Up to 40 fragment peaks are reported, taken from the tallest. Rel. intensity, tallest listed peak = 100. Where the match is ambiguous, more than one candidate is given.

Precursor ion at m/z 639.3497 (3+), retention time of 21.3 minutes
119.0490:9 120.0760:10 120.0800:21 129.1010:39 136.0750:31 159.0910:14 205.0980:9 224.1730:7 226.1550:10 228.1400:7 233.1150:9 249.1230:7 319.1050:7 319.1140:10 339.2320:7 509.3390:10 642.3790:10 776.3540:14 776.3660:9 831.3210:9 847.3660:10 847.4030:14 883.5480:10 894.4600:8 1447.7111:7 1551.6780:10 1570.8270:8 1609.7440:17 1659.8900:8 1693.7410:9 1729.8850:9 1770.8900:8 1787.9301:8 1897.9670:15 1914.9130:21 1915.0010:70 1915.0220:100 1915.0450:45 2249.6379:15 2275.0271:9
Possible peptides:
- KQEFQDAWKLPKIAVD (90%)
Theoretical neutral mass: 1915.0203 Da
Intensity explained: 19%
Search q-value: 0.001
Protein: NADPH oxidase 2 (CYBB, P04839)
Observed mass: 1915.027 Da
Stretches of unproven order: E3-D6, K9-L10, P11-A14, V15-D16
Annotated peaks:
- 233.1150: y2
- 642.3790: y6
- 883.5480: y8
- 1659.8900: y14
- 1787.9301: y15
- 894.4600: y15^2
- 776.3540: b6
- 847.4030: b7
- 1770.8900: y15-NH3
- 120.0800: b2-H2O^2
- 159.0910: immonium W

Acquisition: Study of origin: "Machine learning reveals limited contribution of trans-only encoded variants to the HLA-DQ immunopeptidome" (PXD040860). The analysed material came from Homo sapiens. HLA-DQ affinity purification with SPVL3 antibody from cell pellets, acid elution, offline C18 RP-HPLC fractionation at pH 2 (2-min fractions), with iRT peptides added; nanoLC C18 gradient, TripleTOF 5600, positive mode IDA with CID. Experimental condition: run type: fraction series; strain: IHW09061; material: HLA-homozygous B lymphoblastoid cells; medium: RPMI with 15% fetal bovine serum and sodium pyruvate; extract: HLA-DQ-bound peptides (SPVL3 antibody affinity eluate); fraction: RP-HPLC fraction 23. Sample preparation did not include digestion with a protease. For these measurements the instrument was TripleTOF 5600.